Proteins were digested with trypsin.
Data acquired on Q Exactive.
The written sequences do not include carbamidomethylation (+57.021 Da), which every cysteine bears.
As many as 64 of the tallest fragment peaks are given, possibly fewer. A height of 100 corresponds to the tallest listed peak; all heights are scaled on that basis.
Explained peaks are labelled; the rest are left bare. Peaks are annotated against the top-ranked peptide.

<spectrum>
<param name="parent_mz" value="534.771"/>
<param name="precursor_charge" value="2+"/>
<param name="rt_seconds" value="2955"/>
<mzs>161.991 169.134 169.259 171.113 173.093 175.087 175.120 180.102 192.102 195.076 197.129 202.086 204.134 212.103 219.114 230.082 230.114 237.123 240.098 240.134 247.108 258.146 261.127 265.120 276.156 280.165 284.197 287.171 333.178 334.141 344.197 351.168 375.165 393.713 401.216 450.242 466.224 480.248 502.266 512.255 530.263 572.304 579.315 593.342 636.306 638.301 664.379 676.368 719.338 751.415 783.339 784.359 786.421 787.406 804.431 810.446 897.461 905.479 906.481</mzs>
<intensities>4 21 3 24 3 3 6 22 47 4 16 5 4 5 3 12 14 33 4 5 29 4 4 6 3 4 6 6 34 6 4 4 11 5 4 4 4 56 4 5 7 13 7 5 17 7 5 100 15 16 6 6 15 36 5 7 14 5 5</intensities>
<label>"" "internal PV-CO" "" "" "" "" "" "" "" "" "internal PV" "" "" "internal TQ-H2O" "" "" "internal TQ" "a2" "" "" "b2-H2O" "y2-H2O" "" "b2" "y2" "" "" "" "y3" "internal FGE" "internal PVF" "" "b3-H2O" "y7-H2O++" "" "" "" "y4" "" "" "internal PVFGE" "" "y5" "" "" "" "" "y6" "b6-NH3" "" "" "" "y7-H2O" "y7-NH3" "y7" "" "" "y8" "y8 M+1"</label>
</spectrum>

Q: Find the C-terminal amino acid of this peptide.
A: Lysine, K.

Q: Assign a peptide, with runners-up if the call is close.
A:
  YTQPVFGEK (near certain, 99%)

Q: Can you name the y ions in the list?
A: y2, y3, y4, y5, y6, y7 and y8.

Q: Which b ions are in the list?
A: b2.

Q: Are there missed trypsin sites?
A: There are none.